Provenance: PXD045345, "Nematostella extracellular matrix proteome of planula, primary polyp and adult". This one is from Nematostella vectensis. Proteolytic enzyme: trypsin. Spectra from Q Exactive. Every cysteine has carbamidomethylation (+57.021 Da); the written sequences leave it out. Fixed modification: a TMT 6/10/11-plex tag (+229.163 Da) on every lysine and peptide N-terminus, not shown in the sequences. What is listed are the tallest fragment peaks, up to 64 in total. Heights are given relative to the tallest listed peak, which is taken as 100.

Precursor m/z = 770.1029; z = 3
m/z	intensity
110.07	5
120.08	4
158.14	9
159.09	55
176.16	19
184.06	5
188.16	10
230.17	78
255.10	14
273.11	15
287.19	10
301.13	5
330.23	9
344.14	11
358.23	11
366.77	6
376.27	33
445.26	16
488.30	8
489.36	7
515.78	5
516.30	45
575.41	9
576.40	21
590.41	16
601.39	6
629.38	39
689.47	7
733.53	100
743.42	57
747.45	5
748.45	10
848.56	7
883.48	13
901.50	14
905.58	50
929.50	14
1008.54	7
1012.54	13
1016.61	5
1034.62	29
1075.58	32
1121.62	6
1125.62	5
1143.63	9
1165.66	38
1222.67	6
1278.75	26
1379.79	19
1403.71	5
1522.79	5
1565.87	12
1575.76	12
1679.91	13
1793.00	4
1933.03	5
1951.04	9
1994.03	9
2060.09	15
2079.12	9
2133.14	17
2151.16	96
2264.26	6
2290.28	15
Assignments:
imm. W: 159.09
whole tag: 230.17
b1: 287.19
int. NW: 301.13
a2: 330.23
b2: 358.23
y1: 376.27
b3: 445.26
a4: 488.30
b4: 516.30
a5: 601.39
b5: 629.38
y2: 733.53
b6: 743.42
y3: 848.56
y4: 905.58
b7: 929.50
b8-18: 1012.54
y5-18: 1016.61
y5: 1034.62
b9-18: 1125.62
b9: 1143.63
y6: 1165.66
y7: 1278.75
y8: 1379.79
b11: 1403.71
y9: 1565.87
b13: 1575.76
y10: 1679.91
y11: 1793.00
b14: 1933.03
Sequence: GASAINWTLMEGDKK - 99%
PTMs: only the fixed ones | Chemical formula: C94[13C]12H173N22[15N]3O29S | Calculated monoisotopic mass: 2307.2865 Da | Precursor error: +0.1 ppm | Share of listed intensity explained: 63% | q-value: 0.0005 | Source protein: 10-formyltetrahydrofolate dehydrogenase (NEMVEDRAFT_v1g200699, A7RQR3) | Location: 118-132 | Measured neutral mass: 2307.287 Da | Stretches of unproven order: none